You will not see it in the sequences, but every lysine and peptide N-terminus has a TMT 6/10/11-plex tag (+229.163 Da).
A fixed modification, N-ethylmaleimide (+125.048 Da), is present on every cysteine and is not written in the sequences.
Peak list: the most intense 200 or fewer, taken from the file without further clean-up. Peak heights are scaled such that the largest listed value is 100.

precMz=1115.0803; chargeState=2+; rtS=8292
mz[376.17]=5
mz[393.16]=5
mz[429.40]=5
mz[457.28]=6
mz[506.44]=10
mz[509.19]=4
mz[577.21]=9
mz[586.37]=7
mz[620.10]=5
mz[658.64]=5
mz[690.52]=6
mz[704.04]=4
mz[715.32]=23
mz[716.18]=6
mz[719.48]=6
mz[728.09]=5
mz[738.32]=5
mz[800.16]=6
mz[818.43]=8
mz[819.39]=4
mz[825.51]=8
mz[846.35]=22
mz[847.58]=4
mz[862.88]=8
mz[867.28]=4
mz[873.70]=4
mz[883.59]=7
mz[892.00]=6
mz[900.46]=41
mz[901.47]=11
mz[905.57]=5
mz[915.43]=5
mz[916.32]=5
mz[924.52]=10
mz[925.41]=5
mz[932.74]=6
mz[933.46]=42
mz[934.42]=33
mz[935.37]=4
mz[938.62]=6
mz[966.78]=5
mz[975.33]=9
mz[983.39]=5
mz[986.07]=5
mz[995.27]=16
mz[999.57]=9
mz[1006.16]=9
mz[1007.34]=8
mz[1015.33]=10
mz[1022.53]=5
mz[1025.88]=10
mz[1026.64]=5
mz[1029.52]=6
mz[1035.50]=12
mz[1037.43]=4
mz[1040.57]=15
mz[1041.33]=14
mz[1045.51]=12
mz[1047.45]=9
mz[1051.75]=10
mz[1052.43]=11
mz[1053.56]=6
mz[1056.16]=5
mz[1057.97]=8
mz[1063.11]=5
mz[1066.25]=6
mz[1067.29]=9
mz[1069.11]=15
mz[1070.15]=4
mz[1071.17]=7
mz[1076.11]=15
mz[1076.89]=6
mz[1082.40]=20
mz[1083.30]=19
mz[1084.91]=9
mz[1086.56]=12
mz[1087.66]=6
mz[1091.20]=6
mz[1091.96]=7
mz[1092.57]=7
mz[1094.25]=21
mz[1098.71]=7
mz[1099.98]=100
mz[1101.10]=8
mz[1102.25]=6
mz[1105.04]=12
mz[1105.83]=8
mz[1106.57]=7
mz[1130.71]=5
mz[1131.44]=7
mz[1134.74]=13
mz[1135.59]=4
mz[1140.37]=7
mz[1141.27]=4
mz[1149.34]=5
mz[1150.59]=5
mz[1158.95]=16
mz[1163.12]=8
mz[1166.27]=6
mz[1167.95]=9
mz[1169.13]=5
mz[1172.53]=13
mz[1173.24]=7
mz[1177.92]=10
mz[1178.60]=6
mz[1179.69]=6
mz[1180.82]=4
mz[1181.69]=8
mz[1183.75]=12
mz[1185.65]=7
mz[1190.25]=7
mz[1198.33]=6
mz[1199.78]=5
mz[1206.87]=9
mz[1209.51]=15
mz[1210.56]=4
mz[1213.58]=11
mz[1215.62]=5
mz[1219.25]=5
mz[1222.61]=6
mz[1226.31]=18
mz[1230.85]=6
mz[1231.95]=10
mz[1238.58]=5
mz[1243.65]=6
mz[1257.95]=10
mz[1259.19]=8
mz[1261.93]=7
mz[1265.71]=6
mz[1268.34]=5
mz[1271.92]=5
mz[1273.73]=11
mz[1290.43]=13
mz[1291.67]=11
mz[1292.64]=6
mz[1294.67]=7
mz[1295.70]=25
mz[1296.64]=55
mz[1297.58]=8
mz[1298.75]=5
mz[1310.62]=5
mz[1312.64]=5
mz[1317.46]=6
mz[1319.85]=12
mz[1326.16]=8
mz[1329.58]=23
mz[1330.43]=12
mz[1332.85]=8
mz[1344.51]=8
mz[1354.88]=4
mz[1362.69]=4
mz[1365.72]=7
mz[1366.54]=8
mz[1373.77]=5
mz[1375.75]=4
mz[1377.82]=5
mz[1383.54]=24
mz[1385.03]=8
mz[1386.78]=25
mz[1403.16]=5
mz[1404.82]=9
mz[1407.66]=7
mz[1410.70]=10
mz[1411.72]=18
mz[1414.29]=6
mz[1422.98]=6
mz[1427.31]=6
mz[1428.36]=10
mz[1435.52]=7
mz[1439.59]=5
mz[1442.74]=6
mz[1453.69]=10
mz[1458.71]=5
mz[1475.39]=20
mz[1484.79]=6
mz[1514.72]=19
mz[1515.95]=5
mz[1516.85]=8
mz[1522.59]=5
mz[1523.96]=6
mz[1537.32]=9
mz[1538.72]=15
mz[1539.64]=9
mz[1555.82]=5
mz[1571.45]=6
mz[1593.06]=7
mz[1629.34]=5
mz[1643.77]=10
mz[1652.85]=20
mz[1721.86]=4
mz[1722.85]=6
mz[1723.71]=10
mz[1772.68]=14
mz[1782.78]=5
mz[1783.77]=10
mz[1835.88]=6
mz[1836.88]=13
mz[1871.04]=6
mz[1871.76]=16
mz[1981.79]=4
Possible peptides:
- QVEEMSPALDLLCSAIR 99%
Modifications: only the fixed ones; Calculated mass: 2228.1384 Da; Precursor error: +3.4 ppm; Share of listed intensity explained: 22%; Cleavages seen: 11 of 16; Organism: Mus musculus
Ion assignments: [(900.46, "y7"), (1015.33, "y8"), (1296.64, "y11"), (1383.54, "y12"), (1514.72, "y13"), (1643.77, "y14"), (1772.68, "y15"), (1871.76, "y16"), (457.28, "b2"), (586.37, "b3"), (715.32, "b4"), (846.35, "b5"), (933.46, "b6"), (1329.58, "b10"), (1442.74, "b11"), (1555.82, "b12"), (1783.77, "b13"), (1365.72, "y12-H2O"), (915.43, "b6-H2O"), (1312.64, "b10-NH3"), (1538.72, "b12-NH3"), (818.43, "a5"), (716.18, "b4 M+1"), (901.47, "y7 M+1"), (1297.58, "y11 M+1"), (1330.43, "b10 M+1"), (1539.64, "b12-NH3 M+1")]

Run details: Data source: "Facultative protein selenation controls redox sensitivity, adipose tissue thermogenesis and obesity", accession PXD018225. The sample was taken from Mus musculus. The protein sample was treated with trypsin for digestion. Instrument: LTQ Orbitrap Velos (fragmentation by CID). Fragment tolerance: 0.5 m/z.